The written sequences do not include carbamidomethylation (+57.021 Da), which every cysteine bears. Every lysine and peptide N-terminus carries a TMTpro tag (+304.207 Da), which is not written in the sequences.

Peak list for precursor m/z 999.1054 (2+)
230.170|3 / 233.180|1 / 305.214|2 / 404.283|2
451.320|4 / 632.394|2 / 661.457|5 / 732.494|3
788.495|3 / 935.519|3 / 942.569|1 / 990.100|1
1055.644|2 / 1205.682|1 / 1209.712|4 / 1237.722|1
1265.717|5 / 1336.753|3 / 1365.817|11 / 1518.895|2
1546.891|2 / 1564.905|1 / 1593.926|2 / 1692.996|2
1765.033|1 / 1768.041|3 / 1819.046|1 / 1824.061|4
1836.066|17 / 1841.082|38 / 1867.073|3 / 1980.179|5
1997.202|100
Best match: VLDRPGPPEAPLK
Estimated probability: 0.99
PTMs: only the fixed ones; Mass error: -0.2 ppm; Matched intensity: 65%; Bonds covered: 7 of 12; From protein: Titin (TTN, A0A9F5I8Y1); Protein positions: 24091-24103
Identified fragments:
451.320  y1
661.457  y3
732.494  y4
1055.644  y7
1209.712  y9
1365.817  y10
1593.926  y12
404.283  b1
632.394  b3
788.495  b4
942.569  b6
1265.717  b9
1336.753  b10
1546.891  b12
1237.722  a9
1518.895  a12
990.100  prec-18(2+)
1997.202  prec
305.214  whole tag

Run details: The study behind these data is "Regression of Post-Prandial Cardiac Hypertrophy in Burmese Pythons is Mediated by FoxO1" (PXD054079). Species of origin: Python bivittatus. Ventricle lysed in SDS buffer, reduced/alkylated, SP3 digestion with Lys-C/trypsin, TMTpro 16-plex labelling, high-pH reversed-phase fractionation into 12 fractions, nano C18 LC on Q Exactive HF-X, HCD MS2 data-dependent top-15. Sample details: material: heart ventricle tissue; mixed: pooled feeding timepoints (TMT multiplex). The proteins had been digested by trypsin. The spectra were recorded on Q Exactive HF-X. Charge deconvolution was applied to those fragments whose charge was readable.